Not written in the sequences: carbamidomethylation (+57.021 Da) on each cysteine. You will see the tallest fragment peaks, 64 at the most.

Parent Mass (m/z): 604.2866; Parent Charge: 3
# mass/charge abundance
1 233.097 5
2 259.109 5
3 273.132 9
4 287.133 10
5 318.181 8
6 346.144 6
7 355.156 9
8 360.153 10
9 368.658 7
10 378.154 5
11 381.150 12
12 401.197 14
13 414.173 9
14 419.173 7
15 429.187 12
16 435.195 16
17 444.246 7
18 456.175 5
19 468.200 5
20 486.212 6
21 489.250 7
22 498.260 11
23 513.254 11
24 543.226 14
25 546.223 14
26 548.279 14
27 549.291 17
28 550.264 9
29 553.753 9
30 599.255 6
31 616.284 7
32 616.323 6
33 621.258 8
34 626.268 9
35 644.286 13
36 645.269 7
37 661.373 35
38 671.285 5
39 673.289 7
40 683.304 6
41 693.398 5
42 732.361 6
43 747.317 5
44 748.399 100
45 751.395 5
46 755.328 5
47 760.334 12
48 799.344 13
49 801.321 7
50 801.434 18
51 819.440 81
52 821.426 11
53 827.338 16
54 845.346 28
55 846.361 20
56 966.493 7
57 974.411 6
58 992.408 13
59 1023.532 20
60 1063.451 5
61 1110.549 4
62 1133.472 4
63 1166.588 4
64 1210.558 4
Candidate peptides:
1. (pyro)-QLDEYSSSVANFLQAR (60%)
Observed mass: 1809.838 Da
Fragment assignments:
y(6): 748.40
y(7): 819.44
b(9)-H2O: 974.41
b(9): 992.41
b(10): 1063.45

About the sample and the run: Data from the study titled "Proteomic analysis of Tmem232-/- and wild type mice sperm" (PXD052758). The biological material was derived from Mus musculus. Conditions of this sample: material: sperm from caudal epididymis; time: 8 weeks old; multiplexed genotypes: Tmem232 knockout and wild type. The digestion used trypsin. Mass spectrometer: timsTOF Pro. These are deconvoluted peaks, so an ion of higher charge, the precursor included, can appear at its 1+ m/z.